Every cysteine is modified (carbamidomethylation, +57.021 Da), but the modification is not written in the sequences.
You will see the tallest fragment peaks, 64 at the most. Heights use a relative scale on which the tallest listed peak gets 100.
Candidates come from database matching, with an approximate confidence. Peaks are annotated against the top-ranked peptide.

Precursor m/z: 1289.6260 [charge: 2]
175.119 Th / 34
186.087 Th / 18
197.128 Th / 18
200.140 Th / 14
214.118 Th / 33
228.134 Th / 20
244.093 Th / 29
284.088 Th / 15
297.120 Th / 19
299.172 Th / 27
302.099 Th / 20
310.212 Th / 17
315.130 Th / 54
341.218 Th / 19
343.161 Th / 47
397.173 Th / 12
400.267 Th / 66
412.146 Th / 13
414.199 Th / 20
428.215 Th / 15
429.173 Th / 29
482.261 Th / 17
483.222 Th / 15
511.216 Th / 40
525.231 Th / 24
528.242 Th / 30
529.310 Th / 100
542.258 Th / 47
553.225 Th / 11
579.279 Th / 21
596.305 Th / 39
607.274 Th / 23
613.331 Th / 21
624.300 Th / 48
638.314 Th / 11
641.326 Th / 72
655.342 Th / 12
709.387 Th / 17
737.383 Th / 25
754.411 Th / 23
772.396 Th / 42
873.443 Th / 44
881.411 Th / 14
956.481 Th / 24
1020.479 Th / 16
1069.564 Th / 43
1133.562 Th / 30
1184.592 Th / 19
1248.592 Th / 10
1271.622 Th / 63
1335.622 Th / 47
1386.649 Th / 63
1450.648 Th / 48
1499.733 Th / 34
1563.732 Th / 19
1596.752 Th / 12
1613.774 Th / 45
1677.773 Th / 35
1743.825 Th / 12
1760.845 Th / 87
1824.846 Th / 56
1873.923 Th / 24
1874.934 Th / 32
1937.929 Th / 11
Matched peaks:
mz,ion
175.119,y1
400.267,y3
529.310,y4
772.396,y7
873.443,y8
1020.479,y9
1133.562,y10
1248.592,y11
1335.622,y12
1450.648,y13
1563.732,y14
1677.773,y15
1824.846,y16
1937.929,y17
214.118,b2
343.161,b3
414.199,b4
528.242,b5
641.326,b6
754.411,b7
956.481,y9-CH4SO
1069.564,y10-CH4SO
1184.592,y11-CH4SO
1271.622,y12-CH4SO
1386.649,y13-CH4SO
1499.733,y14-CH4SO
1613.774,y15-CH4SO
1760.845,y16-CH4SO
1873.923,y17-CH4SO
397.173,b4-NH3
511.216,b5-NH3
624.300,b6-NH3
737.383,b7-NH3
613.331,a6
186.087,int. AN
200.140,int. NL-CO
228.134,int. NL
244.093,int. NE
297.120,int. NEA-H2O
299.172,int. ANL
315.130,int. NEA
341.218,int. NLI
428.215,int. EANL
429.173,int. NEAN
1874.934,y17-CH4SO isotope
Best hit: VNEANLIFNIDSDLM(ox)TGADEPKR
ID confidence: almost certain
Theoretical neutral mass: 2577.2381 Da
Precursor error: -0.2 ppm
Share of listed intensity explained: 82%
Protein: Hypothetical lipoprotein (Fjoh_0823, A5FLQ8)
Position in protein: 377-399
Precursor neutral mass: 2577.237 Da

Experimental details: Biological source: Flavobacterium johnsoniae UW101. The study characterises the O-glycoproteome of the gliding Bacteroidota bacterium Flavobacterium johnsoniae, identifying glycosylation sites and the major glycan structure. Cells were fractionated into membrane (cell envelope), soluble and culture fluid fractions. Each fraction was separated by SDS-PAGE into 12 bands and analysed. Conditions of this sample: strain: UW101; extract: SDS-PAGE gel bands, trypsin digest. Enzymatic digestion was performed using trypsin. Instrument: Orbitrap Fusion Lumos.